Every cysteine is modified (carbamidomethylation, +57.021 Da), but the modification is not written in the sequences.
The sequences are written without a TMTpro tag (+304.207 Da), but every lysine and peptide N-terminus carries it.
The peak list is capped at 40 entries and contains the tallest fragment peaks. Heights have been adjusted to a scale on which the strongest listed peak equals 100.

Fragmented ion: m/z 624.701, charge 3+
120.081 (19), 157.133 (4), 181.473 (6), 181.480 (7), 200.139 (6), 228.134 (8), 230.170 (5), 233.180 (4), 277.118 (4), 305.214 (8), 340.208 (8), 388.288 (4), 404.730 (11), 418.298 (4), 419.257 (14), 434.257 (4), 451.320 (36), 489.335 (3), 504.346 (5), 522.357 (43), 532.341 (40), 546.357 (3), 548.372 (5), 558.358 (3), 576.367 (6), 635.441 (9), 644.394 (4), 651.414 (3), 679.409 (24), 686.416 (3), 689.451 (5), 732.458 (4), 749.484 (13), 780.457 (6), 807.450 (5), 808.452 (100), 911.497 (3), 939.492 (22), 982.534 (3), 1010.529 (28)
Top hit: NLFEMAINLAK
Probability: 99%
Alternative assignments: n/a
PTMs: only the fixed ones
Molecular formula: C73[13C]14H144N16[15N]4O22S
Calculated monoisotopic mass: 1871.0836 Da
Precursor neutral mass: 1871.081 Da
Interpreted peaks:
  120.081 immonium F
  200.139 int. IN-CO
  228.134 int. IN
  277.118 int. FE
  305.214 whole tag
  419.257 b1+
  451.320 y1+
  504.346 a2+
  522.357 y2+
  532.341 b2+
  635.441 y3+
  651.414 a3+
  679.409 b3+
  732.458 y4-NH3+
  749.484 y4+
  780.457 a4+
  808.452 b4+
  911.497 a5+
  939.492 b5+
  982.534 a6+
  1010.529 b6+

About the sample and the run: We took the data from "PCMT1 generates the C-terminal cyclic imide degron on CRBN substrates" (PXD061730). The study covers Homo sapiens and Mus musculus. Digested with trypsin. Instrument: Orbitrap Eclipse (fragmentation by HCD).